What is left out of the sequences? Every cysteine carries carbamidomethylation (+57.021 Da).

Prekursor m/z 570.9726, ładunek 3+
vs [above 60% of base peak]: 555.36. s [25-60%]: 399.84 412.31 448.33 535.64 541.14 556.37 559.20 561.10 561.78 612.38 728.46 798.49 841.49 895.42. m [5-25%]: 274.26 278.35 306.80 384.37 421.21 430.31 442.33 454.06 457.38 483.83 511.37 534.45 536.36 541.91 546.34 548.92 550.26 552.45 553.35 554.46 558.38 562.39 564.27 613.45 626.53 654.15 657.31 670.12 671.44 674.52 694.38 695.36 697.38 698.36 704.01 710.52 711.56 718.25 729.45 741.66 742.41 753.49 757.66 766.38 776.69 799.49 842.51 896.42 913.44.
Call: EAMKPNIEWGPALVR
Match confidence: 90%
Mass error: +2.1 ppm; Matched intensity: 29%; Cleavages seen: 6 of 14; Neutral mass: 1709.896 Da; Order not fixed by the main ion series: E1-K4, P5-N6, I7-E8, P11-L13, V14-R15
Fragment ions: 274.26 (y2+), 555.36 (y5+), 612.38 (y6+), 798.49 (y7+), 399.84 (y7++), 626.53 (y11++), 671.44 (b6+), 913.44 (b8+), 457.38 (b8++), 550.26 (b9++), 556.37 (y5+ M+1), 613.45 (y6+ M+1), 799.49 (y7+ M+1)

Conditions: The sample originates from Magallana gigas. Recorded for this sample: material: gill mitochondria; extract: phosphoprotein-enriched mitochondrial proteins. Enzymatic digestion was performed using trypsin. Fragments were measured at unit resolution, so match them within 0.5 m/z.